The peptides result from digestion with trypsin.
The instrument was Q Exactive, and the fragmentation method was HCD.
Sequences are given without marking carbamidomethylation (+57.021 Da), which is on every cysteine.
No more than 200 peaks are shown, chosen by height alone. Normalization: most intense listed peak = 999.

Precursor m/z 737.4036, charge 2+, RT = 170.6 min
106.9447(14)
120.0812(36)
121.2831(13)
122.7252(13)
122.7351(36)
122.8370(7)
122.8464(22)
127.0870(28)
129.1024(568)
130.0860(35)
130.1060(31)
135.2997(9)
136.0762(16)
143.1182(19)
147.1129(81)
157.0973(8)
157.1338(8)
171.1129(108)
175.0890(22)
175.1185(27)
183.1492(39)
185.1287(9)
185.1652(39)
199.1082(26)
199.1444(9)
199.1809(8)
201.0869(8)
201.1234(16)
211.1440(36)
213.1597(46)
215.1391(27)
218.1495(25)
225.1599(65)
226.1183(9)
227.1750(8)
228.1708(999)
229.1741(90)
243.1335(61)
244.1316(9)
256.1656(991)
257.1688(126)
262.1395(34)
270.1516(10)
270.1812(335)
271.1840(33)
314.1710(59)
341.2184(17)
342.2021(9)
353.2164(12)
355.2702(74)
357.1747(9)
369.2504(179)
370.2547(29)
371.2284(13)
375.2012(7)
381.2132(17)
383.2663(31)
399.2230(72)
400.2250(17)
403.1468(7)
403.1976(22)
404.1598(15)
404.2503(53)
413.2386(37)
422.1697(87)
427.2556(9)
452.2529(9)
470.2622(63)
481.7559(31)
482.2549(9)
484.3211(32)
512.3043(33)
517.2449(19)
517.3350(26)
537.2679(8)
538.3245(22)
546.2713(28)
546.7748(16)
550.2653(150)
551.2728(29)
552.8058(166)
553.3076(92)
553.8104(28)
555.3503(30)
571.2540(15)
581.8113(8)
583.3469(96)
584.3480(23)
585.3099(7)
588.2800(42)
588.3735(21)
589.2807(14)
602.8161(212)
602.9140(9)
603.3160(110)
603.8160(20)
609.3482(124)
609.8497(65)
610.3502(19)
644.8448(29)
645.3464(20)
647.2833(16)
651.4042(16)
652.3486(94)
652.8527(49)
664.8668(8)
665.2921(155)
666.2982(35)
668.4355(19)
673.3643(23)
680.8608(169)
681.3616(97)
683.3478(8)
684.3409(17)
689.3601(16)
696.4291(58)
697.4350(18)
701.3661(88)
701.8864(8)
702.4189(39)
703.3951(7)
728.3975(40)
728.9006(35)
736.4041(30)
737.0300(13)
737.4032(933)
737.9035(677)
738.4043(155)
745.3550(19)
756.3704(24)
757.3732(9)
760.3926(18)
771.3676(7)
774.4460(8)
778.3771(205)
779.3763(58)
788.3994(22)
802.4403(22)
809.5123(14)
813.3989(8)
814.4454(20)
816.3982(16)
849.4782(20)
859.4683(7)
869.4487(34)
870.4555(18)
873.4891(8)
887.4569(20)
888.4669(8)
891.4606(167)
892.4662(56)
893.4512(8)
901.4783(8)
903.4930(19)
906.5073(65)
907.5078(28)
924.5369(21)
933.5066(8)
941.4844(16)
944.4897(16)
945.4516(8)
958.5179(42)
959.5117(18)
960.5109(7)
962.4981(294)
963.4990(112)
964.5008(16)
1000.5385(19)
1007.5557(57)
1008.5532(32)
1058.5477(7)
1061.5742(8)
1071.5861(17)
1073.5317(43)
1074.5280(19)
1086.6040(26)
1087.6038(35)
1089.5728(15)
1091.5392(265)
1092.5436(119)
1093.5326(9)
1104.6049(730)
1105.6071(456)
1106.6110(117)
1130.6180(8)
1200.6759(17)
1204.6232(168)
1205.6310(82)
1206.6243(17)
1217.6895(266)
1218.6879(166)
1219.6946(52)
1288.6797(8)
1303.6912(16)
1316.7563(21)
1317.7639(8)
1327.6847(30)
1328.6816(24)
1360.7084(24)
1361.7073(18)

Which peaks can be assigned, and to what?
147.1129 y1 +K, 262.1395 y2 +D, 422.1697 y3 +C, 550.2653 y4 +K, 665.2921 y5 +D, 778.3771 y6 +I, 891.4606 y7 +L, 962.4981 y8 +A, 481.7559 y8(2+), 1091.5392 y9 +E, 546.2713 y9(2+), 1204.6232 y10 +L, 602.8161 y10(2+), 1303.6912 y11 +V, 652.3486 y11(2+), 1360.7084 y12 +G, 680.8608 y12(2+), 171.1129 b2 +IG, 270.1812 b3 +V, 383.2663 b4 +L, 512.3043 b5 +E, 583.3469 b6 +A, 696.4291 b7 +L, 809.5123 b8 +I, 924.5369 b9 +D, 1327.6847 b12 +KCD, 129.1024 y1-H2O, 130.0860 y1-NH3, 244.1316 y2-H2O, 404.1598 y3-H2O, 647.2833 y5-H2O, 944.4897 y8-H2O, 1073.5317 y9-H2O, 537.2679 y9-H2O(2+), 143.1182 a2, 355.2702 a4, 555.3503 a6, 668.4355 a7, 728.3975 precursor-H2O(2+), 737.4032 precursor(2+), 314.1710 internal LEA, 342.2021 internal VLE, 399.2230 internal GVLE, 413.2386 internal VLEA, 427.2556 internal LEAL, 517.2449 internal IDKC, 130.1060 y1-H2O M+1, 271.1840 b3 M+1, 400.2250 internal GVLE M+1, 482.2549 y8(2+) M+1, 546.7748 y9(2+) M+1, 551.2728 y4 M+1, 584.3480 b6 M+1, 603.3160 y10(2+) M+1, 603.8160 y10(2+) M+2, 652.8527 y11(2+) M+1, 666.2982 y5 M+1, 681.3616 y12(2+) M+1, 697.4350 b7 M+1, 728.9006 precursor-H2O(2+) M+1, 737.9035 precursor(2+) M+1, 738.4043 precursor(2+) M+2, 779.3763 y6 M+1, 892.4662 y7 M+1, 963.4990 y8 M+1, 964.5008 y8 M+2, 1074.5280 y9-H2O M+1, 1092.5436 y9 M+1, 1205.6310 y10 M+1, 1206.6243 y10 M+2, 1328.6816 b12 M+1, 1361.7073 y12 M+1

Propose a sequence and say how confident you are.
1. IGVLEALIDKCDK, probability 0.99

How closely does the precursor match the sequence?
From the calculated m/z, 737.4027, an error of +1.2 ppm follows.

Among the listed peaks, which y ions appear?
y1, y2, y3, y4, y5, y6, y7, y8, y9, y10, y11 and y12.

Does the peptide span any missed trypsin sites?
1 in total, after K10.